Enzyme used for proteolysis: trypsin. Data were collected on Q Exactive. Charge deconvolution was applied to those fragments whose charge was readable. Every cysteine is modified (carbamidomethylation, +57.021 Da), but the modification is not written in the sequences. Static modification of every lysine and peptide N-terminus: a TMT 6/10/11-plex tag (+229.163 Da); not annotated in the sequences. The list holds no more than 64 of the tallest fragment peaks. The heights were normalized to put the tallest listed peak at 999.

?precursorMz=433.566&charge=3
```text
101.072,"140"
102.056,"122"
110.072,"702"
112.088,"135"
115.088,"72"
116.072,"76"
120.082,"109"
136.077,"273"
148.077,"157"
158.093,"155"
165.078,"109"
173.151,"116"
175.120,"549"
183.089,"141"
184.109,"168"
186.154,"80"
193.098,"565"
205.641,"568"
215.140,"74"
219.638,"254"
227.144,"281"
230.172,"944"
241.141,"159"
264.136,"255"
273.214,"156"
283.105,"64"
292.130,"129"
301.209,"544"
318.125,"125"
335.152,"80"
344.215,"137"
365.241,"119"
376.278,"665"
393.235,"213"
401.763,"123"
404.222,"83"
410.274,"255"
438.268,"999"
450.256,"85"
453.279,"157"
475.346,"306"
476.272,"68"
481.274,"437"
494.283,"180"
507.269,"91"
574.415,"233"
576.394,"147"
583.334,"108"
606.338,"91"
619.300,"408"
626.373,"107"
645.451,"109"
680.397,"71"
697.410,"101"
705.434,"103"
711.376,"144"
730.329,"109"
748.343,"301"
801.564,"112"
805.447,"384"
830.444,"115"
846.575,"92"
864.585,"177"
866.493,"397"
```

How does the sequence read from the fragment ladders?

From precursor m/z 433.566 and charge 3+, the neutral mass comes to 1297.676 Da.

With water plus a proton (19.018) as the starting point, the y ladder from the C-terminus reads:
y1 175.120: +156.102 = R
y2 335.152: +160.032 = C(+57.02)
y? 619.300: +284.148 = a gap that may be Q + R (this step gives no order)
y? 748.343: +129.043 = E
The last y ion falls 550.34 short of MH+, which corresponds to a stretch that the mass alone does not identify

b series from the N-terminal end, starting value H+ (1.007):
b1 301.209: +300.202 = A with the terminal +229.16
b2 438.268: +137.059 = H
b4 680.397: +242.129 = a gap that may be E + L/I (this step gives no order)

From b 438.268, y 748.343 and the neutral mass: 113.08 = L/I

Partial sequence: AHLE<gap 284.148>CR. L = Leu or Ile.

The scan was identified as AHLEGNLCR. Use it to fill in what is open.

284.148 Da is GNL, whose residues add up to 284.148.
Its calculated mass is 1297.676 Da, and the precursor gives 1297.676.

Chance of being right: 99%
What each peak is: immonium E 102.06, immonium H 110.07, immonium R-NH3 112.09, y1-NH3 158.09, y1 175.12, b2++ 219.64, tag ion 230.17, a1 273.21, b1 301.21, y2-NH3 318.13, y2 335.15, a2 410.27, b2 438.27, y5 619.30, b4 680.40, y6-H2O 730.33, y6 748.34